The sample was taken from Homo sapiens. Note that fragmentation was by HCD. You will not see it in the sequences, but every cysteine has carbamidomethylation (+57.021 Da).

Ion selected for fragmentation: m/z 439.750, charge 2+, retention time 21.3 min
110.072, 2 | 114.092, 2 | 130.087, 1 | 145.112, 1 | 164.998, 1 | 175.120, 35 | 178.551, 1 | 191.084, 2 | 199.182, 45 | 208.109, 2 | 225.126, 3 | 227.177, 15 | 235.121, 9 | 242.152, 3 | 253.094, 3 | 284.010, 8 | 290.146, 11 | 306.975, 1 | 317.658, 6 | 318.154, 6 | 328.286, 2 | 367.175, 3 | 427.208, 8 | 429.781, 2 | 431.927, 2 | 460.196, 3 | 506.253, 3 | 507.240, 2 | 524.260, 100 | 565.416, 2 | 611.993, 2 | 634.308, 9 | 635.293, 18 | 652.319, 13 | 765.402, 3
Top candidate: LLQPHDR
Posterior probability: 45%
Alternative assignments: LIQPHDR (45%)
Neutral mass: 877.485 Da
Labelled peaks (best match): y4 (524.26); a2 (199.18); y1 (175.12); y5-NH3 (635.29); b2 (227.18); y5 (652.32); y2 (290.15); PH internal (235.12); y5-H2O (634.31); y3 (427.21); y5-H2O^2 (317.66); y5-NH3^2 (318.15); HD internal (253.09); LQ internal (242.15); y4-H2O (506.25); y6 (765.40); Imm-H (110.07)